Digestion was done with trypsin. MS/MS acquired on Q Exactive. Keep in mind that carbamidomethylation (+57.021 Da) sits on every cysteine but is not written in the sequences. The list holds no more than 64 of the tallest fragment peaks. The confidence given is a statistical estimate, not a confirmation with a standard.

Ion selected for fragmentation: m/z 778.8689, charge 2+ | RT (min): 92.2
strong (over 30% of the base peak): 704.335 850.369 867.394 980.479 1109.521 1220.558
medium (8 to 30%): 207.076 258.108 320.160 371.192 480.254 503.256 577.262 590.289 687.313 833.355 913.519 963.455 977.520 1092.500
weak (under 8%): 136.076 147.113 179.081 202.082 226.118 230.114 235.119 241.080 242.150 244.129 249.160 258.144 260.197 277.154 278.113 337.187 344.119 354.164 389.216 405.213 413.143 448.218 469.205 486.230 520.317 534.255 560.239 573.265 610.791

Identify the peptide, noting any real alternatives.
{"[Carbamyl]-YLQEIYNSNNQK": "90%"}

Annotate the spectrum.
147.113 → y1
389.216 → y3
503.256 → y4
590.289 → y5
704.335 → y6
867.394 → y7
980.479 → y8
1109.521 → y9
207.076 → b1
320.160 → b2
448.218 → b3
577.262 → b4
258.144 → y2-NH3
486.230 → y4-NH3
573.265 → y5-NH3
850.369 → y7-NH3
963.455 → y8-NH3
1092.500 → y9-NH3
1220.558 → y10-NH3
560.239 → b4-NH3
179.081 → a1
202.082 → int. NS
230.114 → int. QE-CO
242.150 → int. LQ
249.160 → int. IY-CO
258.108 → int. QE
277.154 → int. IY
278.113 → int. YN
371.192 → int. LQE
534.255 → int. QEIY
136.076 → Y immonium

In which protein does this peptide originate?
Fibrinogen gamma chain (FGG, P02679), residues 135 to 146.

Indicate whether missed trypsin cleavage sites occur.
No missed sites.

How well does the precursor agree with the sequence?
Using the theoretical m/z of 778.8706, one obtains an error of -2.2 ppm.